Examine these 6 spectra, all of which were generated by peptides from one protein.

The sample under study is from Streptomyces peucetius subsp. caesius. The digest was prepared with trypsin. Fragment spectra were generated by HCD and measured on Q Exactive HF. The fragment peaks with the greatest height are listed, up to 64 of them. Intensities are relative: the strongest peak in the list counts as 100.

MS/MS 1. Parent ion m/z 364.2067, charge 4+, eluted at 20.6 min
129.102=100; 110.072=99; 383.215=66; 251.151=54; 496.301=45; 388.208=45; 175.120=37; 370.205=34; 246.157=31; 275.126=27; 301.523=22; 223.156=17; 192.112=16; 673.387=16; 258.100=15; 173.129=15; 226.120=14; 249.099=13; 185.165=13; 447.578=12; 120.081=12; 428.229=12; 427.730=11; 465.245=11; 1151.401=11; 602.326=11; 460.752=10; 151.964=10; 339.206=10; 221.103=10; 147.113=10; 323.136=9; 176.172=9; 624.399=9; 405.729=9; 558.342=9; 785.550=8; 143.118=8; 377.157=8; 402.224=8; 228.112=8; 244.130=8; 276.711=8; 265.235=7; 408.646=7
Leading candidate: LHHLVDDKLHAR
Estimated confidence: confident
What each peak is: {"imm H": 110.072, "y1": 175.120, "y3^2": 192.112, "a2": 223.156, "internal-DK": 244.130, "y2": 246.157, "b2": 251.151, "internal-HH": 275.126, "y3": 383.215, "b3": 388.208, "y7^2": 427.730, "y7^2+i": 428.229, "y11^3": 447.578, "internal-HLVD": 465.245, "y4": 496.301, "y5": 624.399}

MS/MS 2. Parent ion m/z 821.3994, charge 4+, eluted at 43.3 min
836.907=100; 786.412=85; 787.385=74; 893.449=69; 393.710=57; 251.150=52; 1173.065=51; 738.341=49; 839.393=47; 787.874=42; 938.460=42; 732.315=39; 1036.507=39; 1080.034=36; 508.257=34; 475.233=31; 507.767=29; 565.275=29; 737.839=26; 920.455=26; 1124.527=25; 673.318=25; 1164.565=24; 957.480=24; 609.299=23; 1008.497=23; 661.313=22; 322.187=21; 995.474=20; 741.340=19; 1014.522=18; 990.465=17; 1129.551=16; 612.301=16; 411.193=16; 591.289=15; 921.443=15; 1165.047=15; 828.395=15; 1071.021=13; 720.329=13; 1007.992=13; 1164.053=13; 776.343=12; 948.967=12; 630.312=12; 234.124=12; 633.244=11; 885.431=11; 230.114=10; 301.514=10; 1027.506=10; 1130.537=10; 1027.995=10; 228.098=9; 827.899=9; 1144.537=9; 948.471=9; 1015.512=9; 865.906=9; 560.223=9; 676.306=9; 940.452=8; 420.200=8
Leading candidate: LHAGETETVGESGTQIVVETDDIDHFGNRR
Estimated confidence: confident
What each peak is: {"internal-TQ": 230.114, "b2": 251.150, "b3": 322.187, "y6^2": 393.710, "b8-18^2": 411.193, "b8^2": 420.200, "y8^2": 507.767, "b5": 508.257, "y9^2": 565.275, "b6-18": 591.289, "b6": 609.299, "y11^2": 673.318, "b14-18^2": 676.306, "b7-18": 720.329, "y12^2": 737.839, "b7": 738.341, "y6": 786.412, "y14-18^2": 827.899, "y14-17^2": 828.395, "y14^2": 836.907, "b8": 839.393, "y15^2": 893.449, "b9-18": 920.455, "b9": 938.460, "y16-18^2": 948.471, "y16-17^2": 948.967, "y16^2": 957.480, "b10": 995.474, "y17^2": 1007.992, "y17^2+i": 1008.497, "y8": 1014.522, "y18-18^2": 1027.506, "y18-17^2": 1027.995, "y18^2": 1036.507, "y19-18^2": 1071.021, "y19^2": 1080.034, "b11": 1124.527, "y9": 1129.551, "y21-18^2": 1164.053, "y21-18^2+i": 1164.565, "y21^2": 1173.065}

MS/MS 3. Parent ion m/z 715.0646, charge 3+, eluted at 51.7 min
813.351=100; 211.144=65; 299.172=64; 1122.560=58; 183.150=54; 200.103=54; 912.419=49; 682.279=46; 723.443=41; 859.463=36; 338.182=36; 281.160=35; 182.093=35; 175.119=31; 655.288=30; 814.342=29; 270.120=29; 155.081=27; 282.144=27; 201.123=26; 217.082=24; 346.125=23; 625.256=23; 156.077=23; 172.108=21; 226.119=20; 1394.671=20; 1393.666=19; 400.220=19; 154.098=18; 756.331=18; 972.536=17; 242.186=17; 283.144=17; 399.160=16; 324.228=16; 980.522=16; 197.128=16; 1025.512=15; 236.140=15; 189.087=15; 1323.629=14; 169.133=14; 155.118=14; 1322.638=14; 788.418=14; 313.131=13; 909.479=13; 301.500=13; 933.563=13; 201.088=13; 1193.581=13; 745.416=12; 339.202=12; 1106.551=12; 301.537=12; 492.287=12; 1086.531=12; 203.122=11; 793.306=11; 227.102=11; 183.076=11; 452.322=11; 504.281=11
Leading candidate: QAVPLIKAEAPLVGTGMEYR
Estimated confidence: probable
What each peak is: {"internal-VP-28": 169.133, "a2": 172.108, "y1": 175.119, "b2-18": 182.093, "b2-17": 183.076, "internal-PL-28": 183.150, "internal-VP": 197.128, "b2": 200.103, "internal-AE": 201.088, "internal-PL": 211.144, "internal-IK": 242.186, "b3-18": 281.160, "b3-17": 282.144, "b3": 299.172, "internal-PLI": 324.228, "y2": 338.182, "internal-KAEA": 400.220, "internal-PLIK": 452.322, "b5-17": 492.287, "y5": 655.288, "y6": 756.331, "y7": 813.351, "y8": 912.419, "y18^2": 972.536, "y9": 1025.512, "y10": 1122.560, "y11": 1193.581, "y12": 1322.638, "y13": 1393.666, "y13+i": 1394.671}
Probable co-eluting peptide: TDEIAKVEEAFTEGPEEGGH, charge 3, m/z 715.66; its peaks: y1 156.077, b2 217.082, y3 270.120, b3 346.125, y4 399.160, y6 625.256, y7 682.279, b10 1086.531

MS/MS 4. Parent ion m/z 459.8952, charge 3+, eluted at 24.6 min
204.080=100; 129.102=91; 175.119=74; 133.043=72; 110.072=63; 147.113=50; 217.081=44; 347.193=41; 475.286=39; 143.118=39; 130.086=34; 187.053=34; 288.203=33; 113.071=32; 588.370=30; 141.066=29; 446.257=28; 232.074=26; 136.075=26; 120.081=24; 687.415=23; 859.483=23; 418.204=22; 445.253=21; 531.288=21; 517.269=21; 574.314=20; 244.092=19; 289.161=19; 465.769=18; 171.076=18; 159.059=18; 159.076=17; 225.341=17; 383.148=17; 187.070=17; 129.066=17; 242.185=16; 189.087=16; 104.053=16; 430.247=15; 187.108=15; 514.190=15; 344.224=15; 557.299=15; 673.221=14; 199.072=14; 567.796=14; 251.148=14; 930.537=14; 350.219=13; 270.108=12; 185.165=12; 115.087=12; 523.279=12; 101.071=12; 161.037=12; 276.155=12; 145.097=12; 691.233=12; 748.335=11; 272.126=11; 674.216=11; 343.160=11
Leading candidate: C(cam)ATDAGDVIKAEK
Estimated confidence: confident
What each peak is: {"y1-18": 129.102, "y1-17": 130.086, "a1": 133.043, "y1": 147.113, "a2": 204.080, "b2": 232.074, "internal-DAG": 244.092, "internal-GDV": 272.126, "y2": 276.155, "internal-AGDV": 343.160, "y6^2": 344.224, "y3": 347.193, "y8^2": 430.247, "y9^2": 465.769, "y4": 475.286, "y10^2": 523.279, "y5": 588.370, "b7-18": 673.221, "b7": 691.233, "y8": 859.483, "y9": 930.537}
Probable co-eluting peptide: HGMGMSDQIENR, charge 3, m/z 458.87; its peaks: y1 175.119, y2 289.161, b4 383.148, y3 418.204, b5 514.190, y4 531.288

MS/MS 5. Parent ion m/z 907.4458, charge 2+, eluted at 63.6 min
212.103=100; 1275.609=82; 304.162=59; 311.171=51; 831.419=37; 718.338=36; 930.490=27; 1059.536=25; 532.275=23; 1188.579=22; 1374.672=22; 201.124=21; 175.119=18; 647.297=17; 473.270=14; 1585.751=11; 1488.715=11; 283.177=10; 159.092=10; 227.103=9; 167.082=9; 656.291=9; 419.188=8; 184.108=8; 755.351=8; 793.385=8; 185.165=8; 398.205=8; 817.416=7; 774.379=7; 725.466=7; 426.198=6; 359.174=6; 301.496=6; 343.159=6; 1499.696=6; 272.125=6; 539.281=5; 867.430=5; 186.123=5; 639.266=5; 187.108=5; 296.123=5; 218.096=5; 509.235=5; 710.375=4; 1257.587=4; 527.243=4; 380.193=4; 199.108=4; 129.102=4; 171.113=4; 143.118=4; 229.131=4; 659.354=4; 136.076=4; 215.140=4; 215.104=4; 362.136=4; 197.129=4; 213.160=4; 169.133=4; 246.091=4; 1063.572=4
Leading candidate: DIPNVSEEVLADLDER
Estimated confidence: confident
What each peak is: {"y1": 175.119, "internal-PN-28": 184.108, "internal-VL-28": 185.165, "internal-VS": 187.108, "a2": 201.124, "internal-PN": 212.103, "internal-VL": 213.160, "y2": 304.162, "internal-PNV": 311.171, "internal-PNVS": 398.205, "y3": 419.188, "internal-PNVSE": 527.243, "y4": 532.275, "b5": 539.281, "y5": 647.297, "internal-PNVSEE": 656.291, "y6": 718.338, "b7": 755.351, "y14^2": 793.385, "y7": 831.419, "y8": 930.490, "y9": 1059.536, "y10": 1188.579, "y11-18": 1257.587, "y11": 1275.609, "y12": 1374.672, "y13": 1488.715, "y14": 1585.751}

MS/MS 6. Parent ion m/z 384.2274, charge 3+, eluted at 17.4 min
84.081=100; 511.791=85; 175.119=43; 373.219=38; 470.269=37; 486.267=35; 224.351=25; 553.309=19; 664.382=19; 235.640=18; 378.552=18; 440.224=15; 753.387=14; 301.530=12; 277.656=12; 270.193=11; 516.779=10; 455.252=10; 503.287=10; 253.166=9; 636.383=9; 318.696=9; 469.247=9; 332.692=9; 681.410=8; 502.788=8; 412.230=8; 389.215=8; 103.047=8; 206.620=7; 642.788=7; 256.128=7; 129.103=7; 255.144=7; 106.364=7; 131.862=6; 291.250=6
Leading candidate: KLRPGEPPTR
Estimated confidence: confident
What each peak is: {"imm K-17": 84.081, "y1": 175.119, "y4^2": 235.640, "internal-LR": 270.193, "b6-17^2": 332.692, "y3": 373.219, "parent-17^3": 378.552, "internal-RPGE": 440.224, "y8^2": 455.252, "y4": 470.269, "y9-18^2": 502.788, "y9-17^2": 503.287, "y9^2": 511.791, "b6-17": 664.382, "b6": 681.410, "y7": 753.387}

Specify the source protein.
DNA-directed RNA polymerase subunit beta (rpoB, A0ABY6IC83).

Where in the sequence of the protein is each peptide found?
KLRPGEPPTR (268-277), LHAGETETVGESGTQIVVETDDIDHFGNRR (334-363), QAVPLIKAEAPLVGTGMEYR (600-619), CATDAGDVIKAEK (620-632), DIPNVSEEVLADLDER (758-773), LHHLVDDKLHAR (1017-1028).

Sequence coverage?
The sequence coverage is 101 of 1160 residues, equal to 9%.